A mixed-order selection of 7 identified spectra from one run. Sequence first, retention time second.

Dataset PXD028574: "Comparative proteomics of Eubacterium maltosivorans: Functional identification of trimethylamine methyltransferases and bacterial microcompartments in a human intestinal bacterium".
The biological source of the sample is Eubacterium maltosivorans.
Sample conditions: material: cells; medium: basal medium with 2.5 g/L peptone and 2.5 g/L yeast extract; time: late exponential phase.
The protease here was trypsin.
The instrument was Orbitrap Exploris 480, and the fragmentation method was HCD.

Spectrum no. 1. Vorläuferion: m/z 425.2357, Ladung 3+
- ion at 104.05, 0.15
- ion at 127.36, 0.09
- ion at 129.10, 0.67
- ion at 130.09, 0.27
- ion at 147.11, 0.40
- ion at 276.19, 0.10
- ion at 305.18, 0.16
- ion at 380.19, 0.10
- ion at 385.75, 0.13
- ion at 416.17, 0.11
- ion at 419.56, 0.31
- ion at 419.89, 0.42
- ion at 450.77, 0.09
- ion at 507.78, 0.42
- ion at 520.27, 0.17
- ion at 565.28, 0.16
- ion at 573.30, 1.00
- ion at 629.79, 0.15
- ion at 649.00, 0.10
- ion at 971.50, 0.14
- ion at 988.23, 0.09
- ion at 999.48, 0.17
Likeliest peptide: KMDEVRPISAK (confidence 99%)
Fragment matches: 104.05 -> immonium M; 129.10 -> y1-H2O; 130.09 -> y1-NH3; 147.11 -> y1; 305.18 -> y3; 380.19 -> b6 2+; 385.75 -> y7 2+; 419.56 -> precursor-NH3 3+; 419.89 -> precursor-NH3 3+ iso1; 507.78 -> y9 2+; 520.27 -> b9-NH3 2+; 573.30 -> y10 2+
Elution time: 6.7 minutes

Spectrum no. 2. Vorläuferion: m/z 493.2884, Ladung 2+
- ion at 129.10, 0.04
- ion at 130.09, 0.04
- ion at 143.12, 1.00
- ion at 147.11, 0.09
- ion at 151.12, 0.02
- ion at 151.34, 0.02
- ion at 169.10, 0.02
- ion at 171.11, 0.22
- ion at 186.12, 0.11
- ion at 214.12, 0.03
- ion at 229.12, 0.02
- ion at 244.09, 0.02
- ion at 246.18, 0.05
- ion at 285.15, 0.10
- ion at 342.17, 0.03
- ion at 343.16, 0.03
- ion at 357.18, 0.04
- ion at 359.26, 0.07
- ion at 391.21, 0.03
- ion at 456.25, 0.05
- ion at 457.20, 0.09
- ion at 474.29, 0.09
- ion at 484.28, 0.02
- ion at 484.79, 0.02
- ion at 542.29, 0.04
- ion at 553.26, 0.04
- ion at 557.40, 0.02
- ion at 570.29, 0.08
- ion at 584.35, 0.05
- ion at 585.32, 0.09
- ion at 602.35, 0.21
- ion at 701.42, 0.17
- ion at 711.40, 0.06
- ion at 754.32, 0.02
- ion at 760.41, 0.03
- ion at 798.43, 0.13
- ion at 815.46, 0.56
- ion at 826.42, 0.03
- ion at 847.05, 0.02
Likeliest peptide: GINVQDLVK (confidence 99%)
Fragment matches: 129.10 -> y1-H2O; 130.09 -> y1-NH3; 143.12 -> a2; 147.11 -> y1; 171.11 -> b2; 186.12 -> internal-NV-CO; 214.12 -> internal-NV; 229.12 -> internal-DL; 244.09 -> internal-QD; 246.18 -> y2; 285.15 -> b3; 343.16 -> internal-VQD; 357.18 -> internal-QDL; 359.26 -> y3; 457.20 -> internal-NVQD; 474.29 -> y4; 484.28 -> precursor-H2O 2+; 585.32 -> y5-NH3; 602.35 -> y5; 701.42 -> y6; 798.43 -> y7-NH3; 815.46 -> y7
Elution time: 24.3 minutes

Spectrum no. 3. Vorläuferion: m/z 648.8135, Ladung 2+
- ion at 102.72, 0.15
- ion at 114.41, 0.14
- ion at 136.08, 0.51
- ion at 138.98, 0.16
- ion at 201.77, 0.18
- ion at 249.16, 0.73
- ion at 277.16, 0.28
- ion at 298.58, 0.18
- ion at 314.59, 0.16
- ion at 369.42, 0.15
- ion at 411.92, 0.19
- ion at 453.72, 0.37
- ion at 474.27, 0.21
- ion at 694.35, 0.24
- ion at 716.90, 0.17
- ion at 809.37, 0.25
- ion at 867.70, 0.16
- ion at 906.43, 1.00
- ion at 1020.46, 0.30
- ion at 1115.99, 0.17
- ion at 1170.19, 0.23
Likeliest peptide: IYNPDGYQQAK (confidence 99%)
Fragment matches: 136.08 -> immonium Y; 249.16 -> a2; 277.16 -> b2; 453.72 -> y8 2+; 474.27 -> y4; 694.35 -> y6; 809.37 -> y7; 906.43 -> y8; 1020.46 -> y9
Elution time: 11.0 minutes

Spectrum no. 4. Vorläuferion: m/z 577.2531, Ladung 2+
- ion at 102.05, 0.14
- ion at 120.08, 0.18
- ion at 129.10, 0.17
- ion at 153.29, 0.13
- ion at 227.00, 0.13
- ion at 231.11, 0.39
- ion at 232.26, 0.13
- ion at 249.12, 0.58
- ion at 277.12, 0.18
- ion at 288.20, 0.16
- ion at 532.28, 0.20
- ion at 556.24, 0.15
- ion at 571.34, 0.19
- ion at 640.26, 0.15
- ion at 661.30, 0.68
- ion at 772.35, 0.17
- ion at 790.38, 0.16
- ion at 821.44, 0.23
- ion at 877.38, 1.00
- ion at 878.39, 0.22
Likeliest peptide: EFSEEDEIR (confidence 99%)
Fragment matches: 102.05 -> a1; 120.08 -> immonium F; 249.12 -> a2; 277.12 -> b2; 288.20 -> y2; 532.28 -> y4; 661.30 -> y5; 772.35 -> y6-H2O; 877.38 -> y7
Elution time: 14.1 minutes

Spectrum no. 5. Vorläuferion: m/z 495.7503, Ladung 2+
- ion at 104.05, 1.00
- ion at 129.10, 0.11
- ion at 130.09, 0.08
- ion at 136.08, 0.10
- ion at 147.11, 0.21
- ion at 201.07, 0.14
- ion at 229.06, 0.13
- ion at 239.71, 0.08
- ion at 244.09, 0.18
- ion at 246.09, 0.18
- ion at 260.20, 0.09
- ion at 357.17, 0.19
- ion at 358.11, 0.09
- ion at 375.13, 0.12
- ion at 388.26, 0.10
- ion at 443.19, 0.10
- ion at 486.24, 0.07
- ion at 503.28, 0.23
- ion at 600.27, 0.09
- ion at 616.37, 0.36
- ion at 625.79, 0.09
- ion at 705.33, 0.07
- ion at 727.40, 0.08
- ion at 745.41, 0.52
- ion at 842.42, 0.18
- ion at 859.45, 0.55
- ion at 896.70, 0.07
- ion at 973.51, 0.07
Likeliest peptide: MNELDQIK (confidence 99%)
Fragment matches: 104.05 -> immonium M; 129.10 -> y1-H2O; 130.09 -> y1-NH3; 147.11 -> y1; 229.06 -> b2-NH3; 244.09 -> internal-NE; 246.09 -> b2; 260.20 -> y2; 357.17 -> internal-NEL; 358.11 -> b3-NH3; 375.13 -> b3; 388.26 -> y3; 503.28 -> y4; 616.37 -> y5; 727.40 -> y6-H2O; 745.41 -> y6; 842.42 -> y7-NH3; 859.45 -> y7
Elution time: 14.8 minutes

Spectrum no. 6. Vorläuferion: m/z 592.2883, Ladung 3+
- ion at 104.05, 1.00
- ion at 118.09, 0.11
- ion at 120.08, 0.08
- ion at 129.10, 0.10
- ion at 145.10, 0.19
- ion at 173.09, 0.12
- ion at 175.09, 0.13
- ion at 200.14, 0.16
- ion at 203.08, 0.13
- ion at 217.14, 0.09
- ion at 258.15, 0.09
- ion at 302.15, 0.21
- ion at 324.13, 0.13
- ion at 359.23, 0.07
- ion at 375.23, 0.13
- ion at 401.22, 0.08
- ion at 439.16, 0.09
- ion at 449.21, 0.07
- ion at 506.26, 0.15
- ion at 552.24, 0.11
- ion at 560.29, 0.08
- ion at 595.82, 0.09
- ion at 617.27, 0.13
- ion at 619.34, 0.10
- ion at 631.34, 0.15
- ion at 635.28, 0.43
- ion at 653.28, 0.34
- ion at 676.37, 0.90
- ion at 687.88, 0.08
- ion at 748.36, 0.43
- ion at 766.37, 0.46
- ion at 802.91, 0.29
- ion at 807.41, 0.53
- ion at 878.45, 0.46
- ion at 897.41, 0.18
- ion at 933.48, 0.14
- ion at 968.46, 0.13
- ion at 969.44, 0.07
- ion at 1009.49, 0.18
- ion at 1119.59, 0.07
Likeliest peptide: EGHDLTIMAMGLMVEK (confidence 99%)
Fragment matches: 104.05 -> immonium M; 129.10 -> y1-H2O; 175.09 -> internal-MA-CO; 203.08 -> internal-MA; 258.15 -> y2-H2O; 302.15 -> internal-MGL; 324.13 -> b3; 375.23 -> y3; 401.22 -> internal-GLMV; 439.16 -> b4; 449.21 -> b8 2+; 506.26 -> y4; 552.24 -> b5; 619.34 -> y5; 635.28 -> b6-H2O; 653.28 -> b6; 676.37 -> y6; 748.36 -> b7-H2O; 766.37 -> b7; 807.41 -> y7; 878.45 -> y8; 897.41 -> b8; 968.46 -> b9; 1009.49 -> y9
Elution time: 36.8 minutes

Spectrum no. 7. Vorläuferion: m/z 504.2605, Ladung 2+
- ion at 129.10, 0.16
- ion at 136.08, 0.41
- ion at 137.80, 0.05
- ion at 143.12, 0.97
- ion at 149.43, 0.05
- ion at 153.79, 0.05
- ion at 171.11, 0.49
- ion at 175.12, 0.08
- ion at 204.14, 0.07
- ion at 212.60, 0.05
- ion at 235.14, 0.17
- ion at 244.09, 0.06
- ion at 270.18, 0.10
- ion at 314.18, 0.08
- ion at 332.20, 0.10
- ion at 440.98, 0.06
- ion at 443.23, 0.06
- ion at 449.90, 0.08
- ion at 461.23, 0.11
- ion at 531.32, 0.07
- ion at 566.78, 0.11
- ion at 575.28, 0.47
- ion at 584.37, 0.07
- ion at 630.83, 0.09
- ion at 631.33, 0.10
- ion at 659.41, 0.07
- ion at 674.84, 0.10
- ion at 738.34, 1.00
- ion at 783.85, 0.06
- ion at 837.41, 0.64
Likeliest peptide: GIVYNEQGK (confidence 99%)
Fragment matches: 129.10 -> y1-H2O; 136.08 -> immonium Y; 143.12 -> a2; 171.11 -> b2; 204.14 -> y2; 244.09 -> internal-NE; 270.18 -> b3; 314.18 -> y3-H2O; 332.20 -> y3; 443.23 -> y4-H2O; 461.23 -> y4; 575.28 -> y5; 738.34 -> y6; 837.41 -> y7
Elution time: 8.5 minutes